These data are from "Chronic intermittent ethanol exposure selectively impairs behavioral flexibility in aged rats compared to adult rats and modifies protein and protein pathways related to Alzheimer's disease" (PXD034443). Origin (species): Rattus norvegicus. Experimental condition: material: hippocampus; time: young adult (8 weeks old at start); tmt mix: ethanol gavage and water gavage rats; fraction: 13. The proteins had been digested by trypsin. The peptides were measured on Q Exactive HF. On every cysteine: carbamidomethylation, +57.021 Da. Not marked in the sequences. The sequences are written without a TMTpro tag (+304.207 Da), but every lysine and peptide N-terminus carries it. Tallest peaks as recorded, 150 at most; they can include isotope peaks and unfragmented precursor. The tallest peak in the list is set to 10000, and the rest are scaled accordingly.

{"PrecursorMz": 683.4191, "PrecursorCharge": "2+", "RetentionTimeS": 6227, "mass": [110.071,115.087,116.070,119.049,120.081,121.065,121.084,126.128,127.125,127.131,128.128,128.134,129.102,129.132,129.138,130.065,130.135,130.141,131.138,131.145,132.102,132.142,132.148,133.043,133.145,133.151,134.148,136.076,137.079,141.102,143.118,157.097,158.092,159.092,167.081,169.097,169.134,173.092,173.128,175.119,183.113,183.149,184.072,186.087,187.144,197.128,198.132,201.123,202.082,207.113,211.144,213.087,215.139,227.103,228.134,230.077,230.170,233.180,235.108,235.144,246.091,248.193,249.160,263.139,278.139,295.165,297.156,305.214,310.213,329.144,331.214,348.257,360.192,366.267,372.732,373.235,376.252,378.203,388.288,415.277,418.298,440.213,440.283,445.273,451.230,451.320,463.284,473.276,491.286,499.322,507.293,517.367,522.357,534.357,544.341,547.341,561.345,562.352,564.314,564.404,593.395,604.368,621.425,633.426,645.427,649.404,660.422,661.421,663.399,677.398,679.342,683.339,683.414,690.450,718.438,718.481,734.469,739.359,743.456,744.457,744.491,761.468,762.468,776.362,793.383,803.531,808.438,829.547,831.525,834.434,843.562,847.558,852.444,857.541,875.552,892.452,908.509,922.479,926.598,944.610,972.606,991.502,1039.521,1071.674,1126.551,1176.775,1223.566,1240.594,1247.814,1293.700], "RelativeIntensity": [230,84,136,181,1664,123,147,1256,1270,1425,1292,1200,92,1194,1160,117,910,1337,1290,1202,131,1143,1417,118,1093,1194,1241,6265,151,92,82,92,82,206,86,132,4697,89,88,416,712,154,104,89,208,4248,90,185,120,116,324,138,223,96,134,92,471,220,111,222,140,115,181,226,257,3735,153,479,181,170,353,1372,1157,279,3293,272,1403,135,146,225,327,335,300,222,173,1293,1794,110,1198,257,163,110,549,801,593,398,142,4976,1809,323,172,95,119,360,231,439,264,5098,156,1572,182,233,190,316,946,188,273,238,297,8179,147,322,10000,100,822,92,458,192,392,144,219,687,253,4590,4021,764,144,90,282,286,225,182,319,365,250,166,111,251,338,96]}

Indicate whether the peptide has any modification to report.
Negative.

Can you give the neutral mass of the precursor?
The neutral mass is 1364.824 Da, from (m/z − 1.00728) × 2.

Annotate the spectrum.
reporter at 126.128 | reporter at 127.125 | reporter at 127.131 | reporter at 128.128 | reporter at 128.134 | reporter at 129.132 | reporter at 129.138 | reporter at 130.135 | reporter at 130.141 | reporter at 131.138 | reporter at 131.145 | reporter at 132.142 | reporter at 132.148 | reporter at 133.145 | reporter at 133.151 | reporter at 134.148 | immonium Y at 136.076 | immonium Y isotope at 137.079 | PV-28 internal at 169.134 | VT-28 internal at 173.128 | VT-18 internal at 183.113 | LP-28 internal at 183.149 | TL-28 internal at 187.144 | PV internal at 197.128 | PV internal isotope at 198.132 | VT internal at 201.123 | LP internal at 211.144 | TL internal at 215.139 | VY-28 internal at 235.144 | VY internal at 263.139 | y2 at 295.165 | cleaved tag at 305.214 | LPV internal at 310.213 | a1 at 348.257 | PVY internal at 360.192 | b1 at 376.252 | b2-18 at 445.273 | b2 at 463.284 | y4-18 at 473.276 | y4 at 491.286 | a3 at 534.357 | b3-18 at 544.341 | b3 at 562.352 | y5 at 604.368 | a4 at 633.426 | b4 at 661.421 | a5 at 734.469 | b5-18 at 744.457 | b5 at 762.468 | a6 at 847.558 | b6-18 at 857.541 | b6 at 875.552 | a7 at 944.610 | b7 at 972.606 | b8 at 1071.674

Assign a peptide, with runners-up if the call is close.
ASVVTLPVYL (confidence 0.99)

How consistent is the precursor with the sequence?
With a calculated m/z of 683.4193, the error comes to -0.3 ppm.

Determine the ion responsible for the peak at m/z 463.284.
It is b2 at m/z 463.284: the first 2 residues (AS), charge 1+.